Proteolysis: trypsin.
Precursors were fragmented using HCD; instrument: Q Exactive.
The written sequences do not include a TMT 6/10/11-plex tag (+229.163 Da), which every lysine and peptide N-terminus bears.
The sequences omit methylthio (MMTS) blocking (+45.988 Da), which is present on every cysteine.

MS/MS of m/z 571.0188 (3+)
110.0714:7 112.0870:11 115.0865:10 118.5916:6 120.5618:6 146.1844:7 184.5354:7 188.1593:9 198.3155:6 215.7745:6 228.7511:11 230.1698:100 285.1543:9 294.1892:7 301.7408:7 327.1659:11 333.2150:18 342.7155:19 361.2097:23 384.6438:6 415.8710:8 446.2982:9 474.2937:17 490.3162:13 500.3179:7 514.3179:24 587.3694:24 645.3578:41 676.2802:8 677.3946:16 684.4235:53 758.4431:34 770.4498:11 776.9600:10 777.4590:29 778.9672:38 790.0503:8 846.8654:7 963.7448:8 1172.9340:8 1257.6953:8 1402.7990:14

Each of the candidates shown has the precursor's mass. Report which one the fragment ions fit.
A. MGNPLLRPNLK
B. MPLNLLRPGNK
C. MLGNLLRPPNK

Answer: C

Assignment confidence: 0.99
Peak annotations: {"y2": 490.3162, "y3": 587.3694, "y3 2+": 294.1892, "y4": 684.4235, "y4 2+": 342.7155, "b1": 361.2097, "b2": 474.2937, "b4": 645.3578, "b5": 758.4431, "b7 2+": 514.3179, "a1": 333.2150, "a2": 446.2982, "internal LGN": 285.1543, "immonium R-NH3": 112.0870, "cleaved tag": 230.1698}